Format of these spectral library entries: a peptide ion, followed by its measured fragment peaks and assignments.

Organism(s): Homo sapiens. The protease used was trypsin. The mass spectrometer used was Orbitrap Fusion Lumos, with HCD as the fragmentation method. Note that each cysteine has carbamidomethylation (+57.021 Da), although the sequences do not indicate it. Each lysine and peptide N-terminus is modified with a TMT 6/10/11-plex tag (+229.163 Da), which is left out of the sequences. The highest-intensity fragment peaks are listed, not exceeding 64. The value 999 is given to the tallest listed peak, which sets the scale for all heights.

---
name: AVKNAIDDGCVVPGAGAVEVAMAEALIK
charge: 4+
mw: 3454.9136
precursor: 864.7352
ms2:
  155.08: 19  # internal PG
  175.09: 13  # internal AM-CO
  178.32: 24
  178.34: 14
  201.09: 22  # internal AE
  203.08: 13  # internal AM
  226.12: 41  # internal PGA
  229.12: 38  # internal ID
  230.17: 47  # tag ion
  272.12: 16  # internal AEA
  283.14: 98  # internal PGAG
  300.16: 14  # internal AID
  326.18: 56
  332.13: 17  # internal MAE
  354.18: 155  # internal PGAGA
  376.28: 336  # y1
  425.25: 35
  453.25: 74  # internal PGAGAV
  465.21: 17
  489.36: 304  # y2
  528.35: 21  # b6²⁺
  554.29: 20
  564.28: 14
  567.65: 19
  567.98: 27
  582.29: 160
  585.87: 45  # b7²⁺
  602.44: 163  # y3
  643.38: 80  # b8²⁺
  662.03: 24
  673.48: 132  # y4
  681.36: 40
  685.38: 14
  685.71: 23
  704.40: 15
  706.40: 44
  718.73: 17
  737.91: 44
  751.90: 178  # b10²⁺
  755.94: 37
  787.44: 34
  800.94: 18
  801.44: 346  # b11²⁺
  802.51: 70
  803.52: 52
  836.97: 31
  841.97: 15  # b12-H2O²⁺
  842.47: 22  # b12-H2O²⁺ isotope
  850.47: 39
  850.97: 999  # b12²⁺
  873.56: 93  # y6
  928.01: 23  # b14²⁺
  963.53: 39  # b15²⁺
  964.03: 52  # b15²⁺ isotope
  992.04: 28  # b16²⁺
  992.54: 46  # b16²⁺ isotope
  1004.60: 60  # y7
  1027.56: 102  # b17²⁺
  1075.64: 40  # y8
  1077.10: 20  # b18²⁺
  1077.60: 37  # b18²⁺ isotope
  1141.61: 28  # b19²⁺
  1285.74: 14
  1700.94: 17  # b12
Probability: 99%

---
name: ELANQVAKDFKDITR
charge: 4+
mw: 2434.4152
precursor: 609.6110
ms2:
  110.07: 196
  120.08: 165  # imm(F)
  136.08: 163
  175.12: 364  # y1
  178.31: 85
  178.33: 691
  186.12: 108  # y3-H2O²⁺
  230.17: 590  # tag ion
  297.16: 153
  359.21: 148  # b1
  376.28: 397
  389.25: 427  # y3
  472.30: 164  # b2
  483.28: 235
  503.29: 92
  504.81: 514  # y6²⁺
  515.28: 183
  543.33: 193  # b3
  553.32: 84
  571.33: 109
  573.35: 82
  574.38: 212
  598.86: 108
  605.11: 100  # precursor-H2O⁴⁺
  605.36: 265  # precursor-NH3⁴⁺
  605.61: 348  # precursor-NH3⁴⁺ isotope
  613.38: 139
  620.37: 93
  644.07: 90
  655.72: 117
  657.37: 259  # b4
  658.37: 132
  670.47: 79
  677.72: 83
  683.07: 549  # b12³⁺
  688.42: 105
  693.07: 140  # y14³⁺
  693.42: 121
  714.42: 461  # b9²⁺
  721.09: 124
  723.43: 126
  732.43: 88  # y8-NH3²⁺
  736.42: 220
  741.44: 83
  748.77: 97
  754.43: 157  # b14³⁺
  754.77: 290  # b14³⁺ isotope
  757.43: 87
  760.10: 358
  760.44: 999
  768.43: 103
  776.47: 161  # y9²⁺
  776.97: 190  # y9²⁺ isotope
  785.43: 137  # b5
  790.49: 215
  791.51: 292
  799.51: 320
  826.49: 102
  854.46: 84
  891.50: 96
  947.04: 171  # y12²⁺
  947.53: 146
  1061.59: 83
  1062.10: 124
Probability: 99%

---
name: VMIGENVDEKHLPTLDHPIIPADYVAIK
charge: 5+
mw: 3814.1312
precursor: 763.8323
ms2:
  110.07: 111  # imm(H)
  136.08: 439  # imm(Y)
  157.13: 64
  178.33: 140
  183.15: 82  # internal LP-CO
  211.14: 64  # internal LP
  230.17: 169  # tag ion
  235.12: 46  # internal HP
  235.14: 38
  284.12: 176  # internal PAD
  324.23: 49  # internal PII
  329.24: 85  # b1
  376.28: 843  # y1
  419.19: 71
  427.22: 39  # internal PTLD
  447.19: 56  # internal PADY
  460.28: 61  # b2
  489.36: 649  # y2
  560.40: 999  # y3
  561.65: 85
  564.28: 80  # internal PTLDH
  570.98: 111  # b11³⁺
  573.36: 42  # b3
  607.35: 47  # internal PIIPAD
  608.67: 75  # b12³⁺
  643.11: 56
  643.36: 81
  643.61: 69
  650.36: 42
  659.47: 125  # y4
  749.41: 50
  750.75: 175  # b16³⁺
  751.08: 268  # b16³⁺ isotope
  759.43: 43  # b5
  774.42: 41
  787.10: 133
  787.44: 332  # b10²⁺
  790.77: 42
  796.43: 247  # b17³⁺
  796.77: 402  # b17³⁺ isotope
  828.78: 130  # b18³⁺
  829.12: 238  # b18³⁺ isotope
  851.48: 39
  855.97: 198  # b11²⁺
  857.15: 163
  857.48: 309
  866.48: 242  # b19³⁺
  866.81: 476  # b19³⁺ isotope
  873.47: 42  # b6
  887.50: 62
  889.50: 39
  894.84: 98
  898.51: 64
  904.17: 217  # b20³⁺
  904.51: 554  # b20³⁺ isotope
  912.51: 252  # b12²⁺
  998.54: 175  # b23³⁺
  998.88: 523  # b23³⁺ isotope
  1043.91: 64
  1053.23: 89
  1087.57: 97  # b8
  1125.61: 202  # b16²⁺
  1170.62: 46
  1194.14: 113  # b17²⁺
Probability: 99%